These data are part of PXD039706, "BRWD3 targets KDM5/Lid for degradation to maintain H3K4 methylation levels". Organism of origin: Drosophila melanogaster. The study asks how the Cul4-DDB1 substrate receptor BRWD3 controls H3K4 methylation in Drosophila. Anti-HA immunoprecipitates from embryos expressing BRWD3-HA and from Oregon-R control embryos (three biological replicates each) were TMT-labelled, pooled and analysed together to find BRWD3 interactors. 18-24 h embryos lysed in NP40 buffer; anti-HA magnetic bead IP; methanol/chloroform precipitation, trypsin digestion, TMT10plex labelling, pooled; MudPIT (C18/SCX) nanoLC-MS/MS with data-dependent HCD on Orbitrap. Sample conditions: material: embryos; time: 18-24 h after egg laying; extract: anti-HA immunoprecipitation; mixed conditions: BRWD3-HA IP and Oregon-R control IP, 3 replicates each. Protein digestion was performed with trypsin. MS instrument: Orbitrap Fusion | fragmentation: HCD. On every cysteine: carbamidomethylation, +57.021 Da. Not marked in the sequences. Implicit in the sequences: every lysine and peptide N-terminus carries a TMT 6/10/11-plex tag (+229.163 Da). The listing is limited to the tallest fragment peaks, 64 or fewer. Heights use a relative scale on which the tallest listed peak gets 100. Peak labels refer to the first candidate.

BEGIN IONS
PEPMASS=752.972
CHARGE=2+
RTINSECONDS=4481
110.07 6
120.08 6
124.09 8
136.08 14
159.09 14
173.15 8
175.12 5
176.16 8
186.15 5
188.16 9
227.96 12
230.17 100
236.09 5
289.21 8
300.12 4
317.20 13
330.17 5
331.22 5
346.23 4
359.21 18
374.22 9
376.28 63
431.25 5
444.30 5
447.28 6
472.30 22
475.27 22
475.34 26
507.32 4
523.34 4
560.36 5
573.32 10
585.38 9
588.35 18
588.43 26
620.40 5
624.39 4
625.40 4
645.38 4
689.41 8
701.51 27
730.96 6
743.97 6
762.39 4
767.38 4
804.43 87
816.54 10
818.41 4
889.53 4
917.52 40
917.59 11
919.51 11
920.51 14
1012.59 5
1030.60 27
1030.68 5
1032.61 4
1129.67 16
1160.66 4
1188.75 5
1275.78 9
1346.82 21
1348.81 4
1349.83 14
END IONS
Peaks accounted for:
- 376.28: y1
- 475.34: y2
- 588.43: y3
- 701.51: y4
- 816.54: y5
- 917.59: y6
- 1030.68: y7
- 1188.75: y9
- 317.20: b1
- 374.22: b2
- 475.27: b3
- 588.35: b4
- 689.41: b5
- 804.43: b6
- 917.52: b7
- 1030.60: b8
- 1129.67: b9
- 1012.59: b8-18
- 289.21: a1
- 346.23: a2
- 447.28: a3
- 560.36: a4
- 743.97: p-18^2+
- 330.17: internal-LTD
- 230.17: tag ion
Candidate: SGTLTDILVK
ID confidence: secure
Next best: -
Elemental formula: C62[13C]8H123N13[15N]2O20
Monoisotopic mass: 1503.9278 Da
Share of listed intensity explained: 64%
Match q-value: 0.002
Protein's organism: Drosophila melanogaster
Neutral mass: 1503.929 Da